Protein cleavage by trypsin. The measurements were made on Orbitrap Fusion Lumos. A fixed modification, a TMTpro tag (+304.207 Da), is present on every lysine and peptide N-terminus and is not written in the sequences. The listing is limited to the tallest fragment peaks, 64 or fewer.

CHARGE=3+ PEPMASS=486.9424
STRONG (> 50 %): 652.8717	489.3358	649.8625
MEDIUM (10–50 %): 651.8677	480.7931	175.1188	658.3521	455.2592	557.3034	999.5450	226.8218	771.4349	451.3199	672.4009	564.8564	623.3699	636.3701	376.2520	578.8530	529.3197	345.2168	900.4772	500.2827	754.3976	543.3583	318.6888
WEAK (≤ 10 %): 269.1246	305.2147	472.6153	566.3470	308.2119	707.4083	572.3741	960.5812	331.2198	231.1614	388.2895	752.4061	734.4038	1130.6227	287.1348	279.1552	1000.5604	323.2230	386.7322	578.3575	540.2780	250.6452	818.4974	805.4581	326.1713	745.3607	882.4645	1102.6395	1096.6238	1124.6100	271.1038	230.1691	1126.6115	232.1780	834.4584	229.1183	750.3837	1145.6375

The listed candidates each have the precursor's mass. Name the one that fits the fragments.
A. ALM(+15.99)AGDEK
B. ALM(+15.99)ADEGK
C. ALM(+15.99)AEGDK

Chosen: C (ALM(+15.99)AEGDK). A count of matched b and y ions gives 6 for A, 6 for B and 8 for C.

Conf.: 99%
Annotated peaks:
305.2147,intact tag
376.2520,b1
451.3199,y1
489.3358,b2
566.3470,y2
572.3741,b3-CH4SO
623.3699,y3
636.3701,b3
707.4083,b4
734.4038,y4-H2O
752.4061,y4
Likely also present: RVEITGPVER (3+), giving y1 175.1188, y4 500.2827, y5 557.3034, y6 658.3521, y7 771.4349, y8 900.4772, b6 960.5812, y9 999.5450